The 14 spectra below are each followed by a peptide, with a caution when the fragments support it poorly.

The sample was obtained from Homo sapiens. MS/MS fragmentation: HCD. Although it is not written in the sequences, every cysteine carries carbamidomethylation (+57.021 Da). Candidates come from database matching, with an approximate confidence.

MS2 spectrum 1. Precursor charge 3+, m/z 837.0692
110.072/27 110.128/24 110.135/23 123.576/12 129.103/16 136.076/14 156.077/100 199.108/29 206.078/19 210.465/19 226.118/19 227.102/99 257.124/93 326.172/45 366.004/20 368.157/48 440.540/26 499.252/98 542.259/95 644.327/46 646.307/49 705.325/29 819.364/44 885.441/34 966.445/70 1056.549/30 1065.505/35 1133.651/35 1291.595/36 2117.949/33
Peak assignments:
110.072 → H immonium
136.076 → Y immonium
156.077 → y1
199.108 → int. PE-CO
227.102 → int. PE
257.124 → y2
326.172 → int. PEV
368.157 → y3-H2O
542.259 → y5
644.327 → b6
646.307 → y11^2
705.325 → y6
819.364 → y7
885.441 → b9-H2O
966.445 → y8
1065.505 → y9
1291.595 → y11
First choice: ATDKDITGTLSNPEVFNYGVETH selected as M+1 (confidence 90%)
Mods: none; Monoisotopic mass: 2507.1816 Da; Protein's organism: Homo sapiens; Order taken from the database: A1-I6, T7-N12, P13-E14, G19-E21

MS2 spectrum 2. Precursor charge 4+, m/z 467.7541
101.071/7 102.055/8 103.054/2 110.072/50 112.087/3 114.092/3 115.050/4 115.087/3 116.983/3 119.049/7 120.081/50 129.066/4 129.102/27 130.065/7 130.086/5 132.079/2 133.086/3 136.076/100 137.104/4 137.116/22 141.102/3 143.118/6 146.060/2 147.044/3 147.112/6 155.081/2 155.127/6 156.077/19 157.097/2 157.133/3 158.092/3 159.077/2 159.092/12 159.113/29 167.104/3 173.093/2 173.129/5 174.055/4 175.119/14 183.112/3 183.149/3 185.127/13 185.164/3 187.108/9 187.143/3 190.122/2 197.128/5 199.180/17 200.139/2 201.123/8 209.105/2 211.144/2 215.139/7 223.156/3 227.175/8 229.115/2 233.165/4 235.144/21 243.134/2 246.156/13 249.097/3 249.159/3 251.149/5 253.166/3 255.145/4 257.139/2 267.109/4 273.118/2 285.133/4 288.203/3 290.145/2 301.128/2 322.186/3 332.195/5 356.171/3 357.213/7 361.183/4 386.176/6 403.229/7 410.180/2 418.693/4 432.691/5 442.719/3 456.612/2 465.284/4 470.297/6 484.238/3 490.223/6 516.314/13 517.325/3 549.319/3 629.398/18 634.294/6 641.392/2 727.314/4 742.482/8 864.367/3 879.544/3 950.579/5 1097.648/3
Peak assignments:
101.071 → Q immonium
102.055 → E immonium
110.072 → H immonium
112.087 → R-NH3 immonium
120.081 → F immonium
136.076 → Y immonium
235.144 → a2
273.118 → y2-NH3
290.145 → y2
322.186 → int. AHL
356.171 → int. HFA
386.176 → b7^2
403.229 → y3
516.314 → y4
629.398 → y5
742.482 → y6
879.544 → y7
950.579 → y8
1097.648 → y9
First choice: YVGGQEHFAHLLILRD (confidence 99%)
Mods: none; Monoisotopic mass: 1866.9741 Da; Protein's organism: Homo sapiens; Order taken from the database: Y1-H7, R15-D16

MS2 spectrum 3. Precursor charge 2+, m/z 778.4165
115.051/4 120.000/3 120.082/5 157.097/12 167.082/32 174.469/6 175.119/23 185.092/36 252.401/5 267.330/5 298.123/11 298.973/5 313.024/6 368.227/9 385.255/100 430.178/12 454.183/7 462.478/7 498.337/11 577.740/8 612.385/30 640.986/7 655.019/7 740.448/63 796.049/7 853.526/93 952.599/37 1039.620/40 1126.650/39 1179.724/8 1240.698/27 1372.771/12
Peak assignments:
157.097 → a2
167.082 → b2-H2O
175.119 → y1
185.092 → b2
298.123 → b3-H2O
368.227 → y3-NH3
385.255 → y3
430.178 → b4
498.337 → y4
612.385 → y5
740.448 → y6
853.526 → y7
952.599 → y8
1039.620 → y9
1126.650 → y10
1240.698 → y11
First choice: PSMNSSVLQNIPLR (confidence 99%)
Mods: none; Monoisotopic mass: 1554.8188 Da; Protein's organism: Homo sapiens; Order taken from the database: P1-S2, P12-L13

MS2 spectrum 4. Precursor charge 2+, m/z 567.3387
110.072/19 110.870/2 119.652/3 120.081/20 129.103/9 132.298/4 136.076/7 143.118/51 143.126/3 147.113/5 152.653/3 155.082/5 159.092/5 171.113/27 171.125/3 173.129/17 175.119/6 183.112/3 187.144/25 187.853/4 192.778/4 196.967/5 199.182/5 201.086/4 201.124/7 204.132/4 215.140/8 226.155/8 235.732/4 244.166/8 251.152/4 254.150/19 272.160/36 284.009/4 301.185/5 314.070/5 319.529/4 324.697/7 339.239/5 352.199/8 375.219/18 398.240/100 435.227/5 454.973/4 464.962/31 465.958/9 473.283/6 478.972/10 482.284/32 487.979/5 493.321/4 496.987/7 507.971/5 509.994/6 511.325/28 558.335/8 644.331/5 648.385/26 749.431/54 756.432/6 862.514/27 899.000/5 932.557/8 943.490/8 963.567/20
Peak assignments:
110.072 → H immonium
129.103 → y1-H2O
143.118 → a2
147.113 → y1
155.082 → int. PG
171.113 → b2
187.144 → int. LT-CO
215.140 → int. LT
226.155 → y2-H2O
244.166 → y2
251.152 → int. HL
254.150 → b3-H2O
272.160 → b3
301.185 → y3
324.697 → y6^2
352.199 → int. LTH
375.219 → y7^2
398.240 → y4
473.283 → y9-H2O^2
482.284 → y9^2
511.325 → y5
558.335 → p-H2O^2
648.385 → y6
749.431 → y7
862.514 → y8
963.567 → y9
First choice: GLTLTHLPGPK (confidence 99%)
Mods: none; Monoisotopic mass: 1132.6604 Da; Protein's organism: Homo sapiens; Order taken from the database: G1-L2

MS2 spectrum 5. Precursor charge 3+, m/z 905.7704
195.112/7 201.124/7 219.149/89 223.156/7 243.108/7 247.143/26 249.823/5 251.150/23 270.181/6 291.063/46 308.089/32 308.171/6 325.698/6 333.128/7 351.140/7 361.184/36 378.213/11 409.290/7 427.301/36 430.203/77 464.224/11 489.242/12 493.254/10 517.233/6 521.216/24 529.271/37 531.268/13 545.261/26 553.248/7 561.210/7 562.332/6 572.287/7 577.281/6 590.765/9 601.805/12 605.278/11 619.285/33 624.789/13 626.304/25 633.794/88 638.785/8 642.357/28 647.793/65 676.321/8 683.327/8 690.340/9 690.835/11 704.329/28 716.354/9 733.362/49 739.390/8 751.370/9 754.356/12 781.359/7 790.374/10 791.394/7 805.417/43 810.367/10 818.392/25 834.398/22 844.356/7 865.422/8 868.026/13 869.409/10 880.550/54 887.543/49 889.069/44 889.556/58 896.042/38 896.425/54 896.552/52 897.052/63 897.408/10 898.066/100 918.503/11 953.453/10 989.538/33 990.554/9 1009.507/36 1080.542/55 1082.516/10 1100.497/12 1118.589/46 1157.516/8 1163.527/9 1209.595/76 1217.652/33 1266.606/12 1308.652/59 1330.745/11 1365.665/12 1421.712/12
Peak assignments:
361.184 → b3
489.242 → int. FVNQ
521.216 → y4
638.785 → b11-H2O^2
647.793 → b11^2
704.329 → b12^2
733.362 → y6
818.392 → b14^2
896.425 → y7
1009.507 → y8
1080.542 → y9
1157.516 → b10
1209.595 → y10
1308.652 → y11
1421.712 → y12
First choice: (+43.01)-AFVNQHLCGSHLVEALYLVCGER (confidence 90%)
Mods: carbamylation on the N-terminus; Monoisotopic mass: 2714.3057 Da; Order taken from the database: A1-V3, N4-S10, L18-V19, C20-R23

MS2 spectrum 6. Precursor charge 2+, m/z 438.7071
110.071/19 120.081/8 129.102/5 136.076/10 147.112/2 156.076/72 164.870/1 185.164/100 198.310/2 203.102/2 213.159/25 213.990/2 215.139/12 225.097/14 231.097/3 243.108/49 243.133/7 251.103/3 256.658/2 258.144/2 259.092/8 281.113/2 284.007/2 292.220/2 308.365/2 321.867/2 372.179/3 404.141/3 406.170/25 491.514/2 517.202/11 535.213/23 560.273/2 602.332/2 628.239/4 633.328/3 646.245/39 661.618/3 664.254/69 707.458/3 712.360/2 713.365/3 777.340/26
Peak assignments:
110.071 → H immonium
136.076 → Y immonium
156.076 → y1
185.164 → a2
213.159 → b2
215.139 → int. LE-CO
225.097 → y2-H2O
231.097 → int. EE-CO
243.108 → y2
243.133 → int. LE
251.103 → int. YS
259.092 → int. EE
406.170 → y3
517.202 → y4-H2O
535.213 → y4
646.245 → y5-H2O
664.254 → y5
777.340 → y6
First choice: VLEEYSH (confidence 99%)
Mods: none; Monoisotopic mass: 875.4025 Da; Protein's organism: Homo sapiens; Order taken from the database: none

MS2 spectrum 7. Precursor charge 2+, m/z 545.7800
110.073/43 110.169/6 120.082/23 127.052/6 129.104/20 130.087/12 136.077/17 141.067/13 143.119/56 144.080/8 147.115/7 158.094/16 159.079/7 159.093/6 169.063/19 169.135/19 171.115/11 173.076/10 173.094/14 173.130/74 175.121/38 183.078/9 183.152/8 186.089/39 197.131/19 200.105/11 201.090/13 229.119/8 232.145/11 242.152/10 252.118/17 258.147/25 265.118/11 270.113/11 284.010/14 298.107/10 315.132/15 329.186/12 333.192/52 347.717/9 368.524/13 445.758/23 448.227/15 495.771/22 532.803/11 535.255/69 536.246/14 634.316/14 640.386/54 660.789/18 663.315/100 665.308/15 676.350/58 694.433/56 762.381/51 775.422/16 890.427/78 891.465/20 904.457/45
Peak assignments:
158.094 → y1-NH3
173.130 → a2
175.121 → y1
232.145 → y2
242.152 → int. LGA
258.147 → b3
329.186 → b4
333.192 → y3
448.227 → y4
535.255 → y5
663.315 → y6
762.381 → y7
First choice: SLGAVQSDTGR (confidence 99%)
Mods: none; Monoisotopic mass: 1089.5415 Da; Protein's organism: Homo sapiens; Order taken from the database: S1-G3

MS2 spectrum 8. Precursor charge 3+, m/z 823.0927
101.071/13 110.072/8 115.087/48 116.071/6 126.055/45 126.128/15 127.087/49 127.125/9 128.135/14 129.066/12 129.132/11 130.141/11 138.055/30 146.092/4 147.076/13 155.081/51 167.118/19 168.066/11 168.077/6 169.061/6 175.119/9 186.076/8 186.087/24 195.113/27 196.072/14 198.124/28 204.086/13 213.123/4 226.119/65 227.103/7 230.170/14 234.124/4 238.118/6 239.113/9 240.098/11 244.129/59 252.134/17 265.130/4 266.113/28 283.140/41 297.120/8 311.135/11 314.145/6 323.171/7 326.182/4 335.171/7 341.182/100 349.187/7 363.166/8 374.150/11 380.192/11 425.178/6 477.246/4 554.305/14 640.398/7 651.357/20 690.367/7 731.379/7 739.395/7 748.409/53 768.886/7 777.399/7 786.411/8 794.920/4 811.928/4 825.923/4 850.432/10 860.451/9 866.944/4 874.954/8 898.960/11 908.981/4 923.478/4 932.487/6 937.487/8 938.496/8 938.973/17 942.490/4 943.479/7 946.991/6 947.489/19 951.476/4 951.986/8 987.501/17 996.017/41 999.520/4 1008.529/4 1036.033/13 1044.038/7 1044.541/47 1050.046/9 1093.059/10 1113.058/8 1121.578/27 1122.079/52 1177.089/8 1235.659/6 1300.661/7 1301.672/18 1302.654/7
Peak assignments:
101.071 → Q immonium
127.087 → int. GP-CO
129.066 → y1-H2O
147.076 → y1
155.081 → int. GP
167.118 → int. PP-CO
186.087 → int. QG
195.113 → int. PP
198.124 → a2
226.119 → b2
227.103 → y2-NH3
244.129 → y2
252.134 → int. GPP
265.130 → b3-H2O
266.113 → b3-NH3
283.140 → b3
314.145 → int. QGQ
323.171 → y3-H2O
341.182 → y3
349.187 → int. GPPP
363.166 → b4-NH3
380.192 → b4
477.246 → b5
786.411 → y15^2
850.432 → y16^2
898.960 → y17^2
938.973 → y18-NH3^2
947.489 → y18^2
987.501 → y19-NH3^2
996.017 → y19^2
999.520 → b20^2
1036.033 → y20-NH3^2
1044.541 → y20^2
1093.059 → y21^2
1113.058 → y22-NH3^2
1121.578 → y22^2
1122.079 → y22^2 M+1
1177.089 → y23-NH3^2
First choice: PQGPPPPPQGGRPPRPAQGQQ(+0.98)PPQ (confidence 70%) / PQGPPPPPQGGRPPRPAQ(+0.98)GQQPPQ (confidence 15%) / PQGPPPPPQGGRPPRPAQGQ(+0.98)QPPQ (confidence 10%)
Same sequence; the site is what is uncertain.
Protein's organism: Homo sapiens

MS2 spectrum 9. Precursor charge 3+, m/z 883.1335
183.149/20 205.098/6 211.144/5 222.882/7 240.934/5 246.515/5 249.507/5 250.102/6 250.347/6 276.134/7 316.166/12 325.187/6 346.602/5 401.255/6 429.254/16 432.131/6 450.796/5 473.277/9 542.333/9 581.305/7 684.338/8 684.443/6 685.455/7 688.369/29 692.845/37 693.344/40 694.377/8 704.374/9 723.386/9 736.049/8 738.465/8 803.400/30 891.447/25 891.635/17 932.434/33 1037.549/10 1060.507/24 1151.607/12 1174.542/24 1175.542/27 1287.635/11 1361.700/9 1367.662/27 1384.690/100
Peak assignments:
183.149 → int. LP-CO
205.098 → b2
211.144 → int. LP
276.134 → b3
316.166 → int. PAF
325.187 → int. PLN
473.277 → y4
542.333 → int. PAFLL
684.338 → y12-NH3^2
688.369 → y6
692.845 → y12^2
693.344 → y12^2 M+1
704.374 → b7-H2O
803.400 → y7
932.434 → y8
1037.549 → b10
1060.507 → y9
1174.542 → y10
1175.542 → y10 M+1
1287.635 → y11
1367.662 → y12-NH3
1384.690 → y12
First choice: FGAYLGLPAFLLPLNQEDNTNLAR (confidence 90%)
Mods: none; Monoisotopic mass: 2646.3806 Da; Protein's organism: Homo sapiens; Order taken from the database: F1-G2, Y4-F10, N19-T20, N21-R24

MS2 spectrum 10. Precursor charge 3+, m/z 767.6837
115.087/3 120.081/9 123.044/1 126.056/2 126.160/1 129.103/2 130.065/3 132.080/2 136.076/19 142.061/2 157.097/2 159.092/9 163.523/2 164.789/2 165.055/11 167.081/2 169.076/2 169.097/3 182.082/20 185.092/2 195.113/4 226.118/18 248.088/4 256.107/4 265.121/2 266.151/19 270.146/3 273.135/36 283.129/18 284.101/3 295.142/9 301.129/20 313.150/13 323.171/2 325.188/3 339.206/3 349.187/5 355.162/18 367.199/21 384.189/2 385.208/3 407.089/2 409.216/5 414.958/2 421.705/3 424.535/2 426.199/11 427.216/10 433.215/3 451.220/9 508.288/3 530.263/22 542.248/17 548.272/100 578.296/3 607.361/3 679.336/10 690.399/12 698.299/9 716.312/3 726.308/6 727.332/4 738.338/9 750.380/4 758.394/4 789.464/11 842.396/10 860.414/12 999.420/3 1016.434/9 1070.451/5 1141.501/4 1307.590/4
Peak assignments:
136.076 → Y immonium
157.097 → int. PS-CO
159.092 → W immonium
167.081 → int. PS-H2O
169.097 → int. AP
182.082 → y1
185.092 → int. PS
195.113 → int. PP
226.118 → int. PQ
265.121 → y2-H2O
266.151 → int. PPA
270.146 → int. PAT
273.135 → a2
283.129 → y2
284.101 → b2-NH3
295.142 → int. SPQ-H2O
301.129 → b2
313.150 → int. SPQ
323.171 → int. QPP
355.162 → int. PQE
367.199 → int. PPAT
384.189 → int. APSQ
426.199 → int. PQEA
427.216 → int. PSLE
451.220 → y4
530.263 → y5-H2O
542.248 → int. PSLED
548.272 → y5
578.296 → int. PSQPPA
860.414 → y8
1016.434 → b9
First choice: NWPSLEDSSPQEAPSQPPATY (confidence 90%)
Mods: none; Monoisotopic mass: 2300.0233 Da; Protein's organism: Homo sapiens; Order taken from the database: N1-W2, P3-S9, P10-A13, P14-Q16, P18-A19

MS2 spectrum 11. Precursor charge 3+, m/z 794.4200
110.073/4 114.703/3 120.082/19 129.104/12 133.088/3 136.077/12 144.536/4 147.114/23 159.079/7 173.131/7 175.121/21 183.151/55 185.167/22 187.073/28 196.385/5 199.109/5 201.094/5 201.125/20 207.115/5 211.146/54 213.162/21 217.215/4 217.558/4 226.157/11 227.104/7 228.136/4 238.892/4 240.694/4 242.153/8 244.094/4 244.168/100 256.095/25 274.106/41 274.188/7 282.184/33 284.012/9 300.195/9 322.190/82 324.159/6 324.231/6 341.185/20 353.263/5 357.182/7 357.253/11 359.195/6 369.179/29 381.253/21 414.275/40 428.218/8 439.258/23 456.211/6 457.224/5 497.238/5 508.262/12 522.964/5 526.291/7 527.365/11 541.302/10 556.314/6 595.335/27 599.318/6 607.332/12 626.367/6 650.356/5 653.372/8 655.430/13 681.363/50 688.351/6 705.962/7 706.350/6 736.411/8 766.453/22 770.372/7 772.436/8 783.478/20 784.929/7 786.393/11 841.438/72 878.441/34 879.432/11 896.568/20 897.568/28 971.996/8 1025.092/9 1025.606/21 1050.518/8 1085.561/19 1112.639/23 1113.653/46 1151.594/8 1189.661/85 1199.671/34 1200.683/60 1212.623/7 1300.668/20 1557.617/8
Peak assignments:
110.073 → H immonium
129.104 → y1-H2O
147.114 → y1
159.079 → b2
226.157 → y2-H2O
244.168 → y2
256.095 → int. GES-H2O
274.106 → int. GES
341.185 → b7^2
357.253 → y3
381.253 → int. LGLP
414.275 → y4
527.365 → y5
655.430 → y6
681.363 → b7
766.453 → y7-NH3
783.478 → y7
784.929 → y15-NH3^2
896.568 → y8
1025.606 → y9
1112.639 → y10
1199.671 → y11
First choice: SAAKHSVDGESLSSELQQLGLPK (confidence 99%)
Mods: none; Monoisotopic mass: 2380.2234 Da; Protein's organism: Homo sapiens; Order taken from the database: S1-A2, A3-V7, D8-L12

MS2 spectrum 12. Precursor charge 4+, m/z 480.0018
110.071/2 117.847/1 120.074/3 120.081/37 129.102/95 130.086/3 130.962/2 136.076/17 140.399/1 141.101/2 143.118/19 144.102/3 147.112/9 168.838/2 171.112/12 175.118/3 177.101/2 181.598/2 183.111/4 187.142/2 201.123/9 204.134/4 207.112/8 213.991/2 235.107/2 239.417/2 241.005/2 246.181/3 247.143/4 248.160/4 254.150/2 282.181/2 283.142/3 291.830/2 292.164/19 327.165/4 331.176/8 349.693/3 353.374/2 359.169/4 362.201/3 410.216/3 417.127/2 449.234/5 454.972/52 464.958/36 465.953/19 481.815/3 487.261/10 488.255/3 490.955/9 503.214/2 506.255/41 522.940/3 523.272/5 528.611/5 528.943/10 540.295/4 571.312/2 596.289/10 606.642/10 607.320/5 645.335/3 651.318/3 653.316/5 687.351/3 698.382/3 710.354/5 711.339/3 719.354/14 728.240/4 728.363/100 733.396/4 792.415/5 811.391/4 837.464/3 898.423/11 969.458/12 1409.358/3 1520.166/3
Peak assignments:
120.081 → F immonium
129.102 → y1-H2O
130.086 → y1-NH3
136.076 → Y immonium
143.118 → a2
147.112 → y1
171.112 → b2
207.112 → int. AY-CO
235.107 → int. AY
248.160 → y2
292.164 → int. YK
327.165 → y6^2
359.169 → int. PGGF
362.201 → y3
449.234 → y4
487.261 → int. PGGFK
506.255 → y5
528.611 → y16^3
606.642 → y18^3
653.316 → y6
719.354 → y15-H2O^2
728.363 → y15^2
792.415 → y16^2
811.391 → y8
898.423 → y9
969.458 → y10
First choice: VAYKPGGFKASTGFGSNTK (confidence 99%)
Mods: none; Monoisotopic mass: 1915.9792 Da; Protein's organism: Homo sapiens; Order taken from the database: P5-K9, T12-G13

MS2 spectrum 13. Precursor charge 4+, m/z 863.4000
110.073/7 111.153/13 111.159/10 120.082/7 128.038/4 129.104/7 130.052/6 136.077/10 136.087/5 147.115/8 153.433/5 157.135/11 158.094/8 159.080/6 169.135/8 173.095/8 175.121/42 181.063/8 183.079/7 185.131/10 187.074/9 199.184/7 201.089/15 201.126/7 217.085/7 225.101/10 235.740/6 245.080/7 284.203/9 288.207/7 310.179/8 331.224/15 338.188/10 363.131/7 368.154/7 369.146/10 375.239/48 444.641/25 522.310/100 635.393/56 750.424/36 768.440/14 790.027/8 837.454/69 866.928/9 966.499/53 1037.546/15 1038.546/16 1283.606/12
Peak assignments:
110.073 → H immonium
120.082 → F immonium
136.077 → Y immonium
157.135 → int. AL-CO
158.094 → y1-NH3
173.095 → int. EA-CO
175.121 → y1
183.079 → int. EA-H2O
185.131 → int. AL
201.089 → int. EA
201.126 → int. SI
217.085 → int. ES
245.080 → int. ED
284.203 → int. ALV
288.207 → y2
375.239 → y3
522.310 → y4
635.393 → y5
750.424 → y6
837.454 → y7
966.499 → y8
1037.546 → y9
1038.546 → y9 M+1
First choice: GKKALVLDCHYPEDEVGQEDEAESDIFSIR selected as M+1 (confidence 60%) / GKKALVLDCHYPEDEVGQ(+0.98)EDEAESDIFSIR (confidence 30%)
A deamidated peptide is hard to tell from a heavier isotope of the unmodified one.
Protein's organism: Homo sapiens

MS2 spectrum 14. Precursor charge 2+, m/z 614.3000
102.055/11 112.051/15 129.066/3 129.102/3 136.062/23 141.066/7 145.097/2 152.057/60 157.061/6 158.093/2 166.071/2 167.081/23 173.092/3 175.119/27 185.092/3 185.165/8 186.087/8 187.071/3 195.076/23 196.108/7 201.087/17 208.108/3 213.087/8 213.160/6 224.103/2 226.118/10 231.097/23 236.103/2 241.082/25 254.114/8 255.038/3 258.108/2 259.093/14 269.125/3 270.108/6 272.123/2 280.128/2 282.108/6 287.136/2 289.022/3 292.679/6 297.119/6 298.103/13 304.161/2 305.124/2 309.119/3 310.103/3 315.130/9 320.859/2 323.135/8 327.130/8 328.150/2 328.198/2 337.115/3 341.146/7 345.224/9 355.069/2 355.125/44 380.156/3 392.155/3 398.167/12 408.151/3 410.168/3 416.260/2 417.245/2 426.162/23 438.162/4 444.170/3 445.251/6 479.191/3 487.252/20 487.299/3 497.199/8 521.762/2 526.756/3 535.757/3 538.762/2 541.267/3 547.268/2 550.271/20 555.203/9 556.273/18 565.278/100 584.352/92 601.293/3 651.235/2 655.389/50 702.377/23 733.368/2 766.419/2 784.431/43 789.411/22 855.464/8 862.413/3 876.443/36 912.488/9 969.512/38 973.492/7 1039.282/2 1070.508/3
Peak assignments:
102.055 → a1
129.066 → int. GA
158.093 → y1-NH3
173.092 → int. AE-CO
175.119 → y1
186.087 → int. GGA
187.071 → int. EG
201.087 → int. AE
231.097 → a2
241.082 → b2-H2O
254.114 → int. AEA-H2O
258.108 → int. GAE
259.093 → b2
272.123 → int. AEA
292.679 → y6^2
298.103 → b3-H2O
315.130 → int. EGGA
328.198 → y7^2
345.224 → y3
355.125 → b4-H2O
416.260 → y4
426.162 → b5-H2O
444.170 → b5
487.299 → y5
541.267 → y12-NH3^2
555.203 → b6-H2O
584.352 → y6
655.389 → y7
766.419 → y8-H2O
784.431 → y8
855.464 → y9
912.488 → y10
969.512 → y11
First choice: EEGGAEAPAAGIR (confidence 99%)
Mods: none; Monoisotopic mass: 1226.5891 Da; Protein's organism: Homo sapiens; Order taken from the database: G11-I12